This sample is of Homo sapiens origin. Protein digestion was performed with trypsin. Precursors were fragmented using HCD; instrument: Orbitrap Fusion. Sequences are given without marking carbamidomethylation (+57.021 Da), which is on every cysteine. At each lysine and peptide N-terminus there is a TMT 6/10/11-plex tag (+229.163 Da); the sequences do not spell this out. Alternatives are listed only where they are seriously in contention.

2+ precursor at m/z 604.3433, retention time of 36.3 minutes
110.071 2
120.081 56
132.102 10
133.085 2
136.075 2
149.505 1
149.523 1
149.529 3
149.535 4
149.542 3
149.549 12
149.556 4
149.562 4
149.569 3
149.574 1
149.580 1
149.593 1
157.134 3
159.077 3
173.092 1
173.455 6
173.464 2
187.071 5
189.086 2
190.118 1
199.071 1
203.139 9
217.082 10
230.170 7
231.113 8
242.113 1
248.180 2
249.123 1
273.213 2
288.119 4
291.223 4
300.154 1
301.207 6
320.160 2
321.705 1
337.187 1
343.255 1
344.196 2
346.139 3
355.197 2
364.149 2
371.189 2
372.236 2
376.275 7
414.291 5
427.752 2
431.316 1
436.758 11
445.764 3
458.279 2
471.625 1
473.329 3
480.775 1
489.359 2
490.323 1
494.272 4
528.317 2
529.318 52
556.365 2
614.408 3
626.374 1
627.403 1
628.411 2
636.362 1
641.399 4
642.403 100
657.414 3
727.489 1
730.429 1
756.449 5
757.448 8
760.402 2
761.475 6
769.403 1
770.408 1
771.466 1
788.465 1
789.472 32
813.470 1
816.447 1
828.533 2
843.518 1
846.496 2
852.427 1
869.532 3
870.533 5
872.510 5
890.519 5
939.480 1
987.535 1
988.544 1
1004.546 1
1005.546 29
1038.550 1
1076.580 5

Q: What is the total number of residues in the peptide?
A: A total of 9 residues.

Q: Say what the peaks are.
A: 132.102 is y1 +I | 203.139 is y2 +A | 301.207 is b1 +A | 414.291 is b2 +I | 529.318 is b3 +D | 642.403 is b4 +L | 789.472 is b5 +F | 890.519 is b6 +T | 1005.546 is b7 +D | 1076.580 is b8 +A | 300.154 is y3-H2O | 771.466 is b5-H2O | 872.510 is b6-H2O | 987.535 is b7-H2O | 273.213 is a1 | 614.408 is a4 | 761.475 is a5 | 159.077 is internal DA-CO | 187.071 is internal DA | 189.086 is internal TD-CO | 199.071 is internal TD-H2O | 217.082 is internal TD | 231.113 is internal FT-H2O | 249.123 is internal FT | 288.119 is internal TDA | 346.139 is internal FTD-H2O | 364.149 is internal FTD | 120.081 is imm(F) | 230.170 is tag ion | 988.544 is b7-H2O isotope

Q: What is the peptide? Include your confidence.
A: AIDLFTDAI
Certainty: high

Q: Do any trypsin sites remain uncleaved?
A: It has none.

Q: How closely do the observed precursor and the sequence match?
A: Computed m/z 604.3422, giving +1.8 ppm error.

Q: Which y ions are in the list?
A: y1 and y2.

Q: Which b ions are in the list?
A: b1, b2, b3, b4, b5, b6, b7 and b8.